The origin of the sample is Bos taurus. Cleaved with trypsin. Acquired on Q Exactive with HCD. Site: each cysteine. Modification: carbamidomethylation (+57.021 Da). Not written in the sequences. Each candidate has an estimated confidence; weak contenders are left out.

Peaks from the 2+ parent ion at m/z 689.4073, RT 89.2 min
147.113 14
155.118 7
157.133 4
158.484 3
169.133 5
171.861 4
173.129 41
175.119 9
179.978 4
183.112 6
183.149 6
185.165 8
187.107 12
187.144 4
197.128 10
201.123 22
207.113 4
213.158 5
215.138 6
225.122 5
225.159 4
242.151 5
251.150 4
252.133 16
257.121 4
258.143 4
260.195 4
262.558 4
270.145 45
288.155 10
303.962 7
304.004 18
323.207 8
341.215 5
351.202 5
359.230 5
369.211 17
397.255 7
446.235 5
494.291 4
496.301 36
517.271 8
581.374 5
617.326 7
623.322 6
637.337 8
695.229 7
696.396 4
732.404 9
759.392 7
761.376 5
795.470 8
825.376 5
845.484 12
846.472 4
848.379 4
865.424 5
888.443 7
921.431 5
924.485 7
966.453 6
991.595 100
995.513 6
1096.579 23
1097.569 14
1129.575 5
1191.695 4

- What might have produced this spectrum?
  VSTVPVVDALHLK (0.99)

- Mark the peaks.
  147.113 = y1, 187.107 = b2, 260.195 = y2, 270.145 = b3-H2O, 288.155 = b3, 369.211 = b4-H2O, 397.255 = y3, 496.301 = y9^2+, 581.374 = y5, 696.396 = y6, 795.470 = y7, 991.595 = y9, 1191.695 = y11